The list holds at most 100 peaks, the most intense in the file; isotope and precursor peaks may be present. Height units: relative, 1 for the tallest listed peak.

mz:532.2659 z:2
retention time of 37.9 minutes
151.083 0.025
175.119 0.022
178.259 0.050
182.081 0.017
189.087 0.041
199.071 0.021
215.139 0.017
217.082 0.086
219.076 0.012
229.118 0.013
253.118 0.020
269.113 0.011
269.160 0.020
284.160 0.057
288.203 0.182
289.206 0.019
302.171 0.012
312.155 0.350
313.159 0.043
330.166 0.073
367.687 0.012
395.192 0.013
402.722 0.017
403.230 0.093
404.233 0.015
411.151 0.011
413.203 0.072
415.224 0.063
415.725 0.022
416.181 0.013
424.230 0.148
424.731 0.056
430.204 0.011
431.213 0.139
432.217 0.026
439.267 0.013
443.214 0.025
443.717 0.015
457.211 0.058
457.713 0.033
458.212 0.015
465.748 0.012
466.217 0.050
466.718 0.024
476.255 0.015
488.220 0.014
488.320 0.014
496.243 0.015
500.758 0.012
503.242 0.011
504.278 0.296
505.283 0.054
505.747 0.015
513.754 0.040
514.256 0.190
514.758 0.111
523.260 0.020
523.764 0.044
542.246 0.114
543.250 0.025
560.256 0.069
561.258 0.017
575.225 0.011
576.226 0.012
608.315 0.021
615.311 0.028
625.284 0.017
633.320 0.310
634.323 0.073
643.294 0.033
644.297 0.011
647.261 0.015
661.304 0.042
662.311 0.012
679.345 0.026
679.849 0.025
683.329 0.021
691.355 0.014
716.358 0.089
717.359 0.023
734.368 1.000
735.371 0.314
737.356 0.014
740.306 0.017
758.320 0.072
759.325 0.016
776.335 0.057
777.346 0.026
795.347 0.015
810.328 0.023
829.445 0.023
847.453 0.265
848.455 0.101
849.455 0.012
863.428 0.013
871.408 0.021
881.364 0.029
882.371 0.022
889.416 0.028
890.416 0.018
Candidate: DTITETDLR
Probability correct: 0.99
PTMs: none | Elemental formula: C43H74N12O19 | Error: -1.9 ppm | Protein match: Pre-mRNA-splicing factor RBM22 (RBM22, Q9NW64) | Species: Homo sapiens | Residues the ladder does not order: D1-T2
Explained peaks: 734.37 -> y6, 312.16 -> b3-H2O, 735.37 -> y6 M+1, 633.32 -> y5, 504.28 -> y4, 847.45 -> y7, 288.20 -> y2, 424.23 -> y7^2, 431.21 -> b4, 542.25 -> b5-H2O, 848.46 -> y7 M+1, 403.23 -> y3, 716.36 -> y6-H2O, 217.08 -> b2, 634.32 -> y5 M+1, 330.17 -> b3, 413.20 -> b4-H2O, 758.32 -> b7-H2O, 560.26 -> b5, 415.22 -> y7-H2O^2, 776.34 -> b7, 424.73 -> y7^2 M+1, 505.28 -> y4 M+1, 313.16 -> b3-H2O M+1, 661.30 -> b6, 189.09 -> a2, 643.29 -> b6-H2O, 615.31 -> y5-H2O, 889.42 -> b8, 432.22 -> b4 M+1, 543.25 -> b5-H2O M+1, 829.45 -> y7-H2O, 717.36 -> y6-H2O M+1, 415.73 -> y7-H2O^2 M+1, 175.12 -> y1, 871.41 -> b8-H2O, 199.07 -> b2-H2O, 523.26 -> p-H2O^2, 289.21 -> y2 M+1, 890.42 -> b8 M+1, 561.26 -> b5 M+1, 215.14 -> int TI, 759.33 -> b7-H2O M+1, 404.23 -> y3 M+1, 229.12 -> int DL, 302.17 -> a3, 465.75 -> y8-H2O^2, 662.31 -> b6 M+1, 849.46 -> y7 M+2, 367.69 -> y6^2, 644.30 -> b6-H2O M+1

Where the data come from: Sampled organism(s): Homo sapiens. Sample details: material: brain tumor tissue; clinical group: medulloblastoma; extract: HLA class I immunoprecipitation (W6/32). No enzymatic digestion preceded the measurement of these peptides. MS instrument: Orbitrap Fusion Lumos | fragmentation: CID.